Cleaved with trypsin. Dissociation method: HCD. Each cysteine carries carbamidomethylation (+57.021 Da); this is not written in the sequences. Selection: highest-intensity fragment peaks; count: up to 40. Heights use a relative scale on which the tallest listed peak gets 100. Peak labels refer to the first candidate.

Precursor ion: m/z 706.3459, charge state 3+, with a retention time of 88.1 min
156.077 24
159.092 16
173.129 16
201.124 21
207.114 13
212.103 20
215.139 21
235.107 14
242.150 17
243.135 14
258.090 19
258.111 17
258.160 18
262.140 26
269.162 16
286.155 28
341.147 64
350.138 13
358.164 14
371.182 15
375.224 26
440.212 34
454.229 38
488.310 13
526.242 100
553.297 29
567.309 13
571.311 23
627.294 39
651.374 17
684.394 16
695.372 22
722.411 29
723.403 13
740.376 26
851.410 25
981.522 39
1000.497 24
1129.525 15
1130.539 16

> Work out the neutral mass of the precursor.
With 1.00728 as the proton mass, (m/z − 1.00728) × 3 = 2116.016 Da.

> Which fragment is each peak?
y2 +DK at 262.140, y3 +I at 375.224, y4 +L at 488.310, y5 +Y at 651.374, y6 +A at 722.411, y8 +DY at 1000.497, y9 +E at 1129.525, b2 +VW at 286.155, a2 at 258.160, internal DYA at 350.138, internal VEE at 358.164, imm W at 159.092

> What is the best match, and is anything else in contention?
1. VWMTVEELEDYAYLIDK, probability 99%

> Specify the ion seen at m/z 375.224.
The peak at m/z 375.224 is y3: the last 3 residues (IDK), charge 1+.

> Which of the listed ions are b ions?
b2.

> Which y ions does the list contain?
y2, y3, y4, y5, y6, y8 and y9.